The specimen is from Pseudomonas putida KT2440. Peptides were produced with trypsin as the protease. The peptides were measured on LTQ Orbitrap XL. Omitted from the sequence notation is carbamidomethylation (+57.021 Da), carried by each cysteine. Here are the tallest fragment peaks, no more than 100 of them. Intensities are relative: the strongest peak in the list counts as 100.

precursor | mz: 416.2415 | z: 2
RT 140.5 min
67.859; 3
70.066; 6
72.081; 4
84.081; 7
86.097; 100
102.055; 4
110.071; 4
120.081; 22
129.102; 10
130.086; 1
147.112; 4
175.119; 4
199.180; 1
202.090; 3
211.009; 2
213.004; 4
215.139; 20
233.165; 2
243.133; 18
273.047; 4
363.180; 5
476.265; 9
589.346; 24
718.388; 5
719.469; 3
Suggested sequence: LELLGMR (99%)
Calculated monoisotopic mass: 830.4684 Da
Cleavages seen: 5 of 6
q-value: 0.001
Protein's organism: Pseudomonas putida
Measured neutral mass: 830.468 Da
Order taken from the database: G5-M6
Labelled peaks:
86.097 L/I immonium
589.346 y5
215.139 a2
243.133 b2
476.265 y4
718.388 y6
363.180 y3
175.119 y1
102.055 E immonium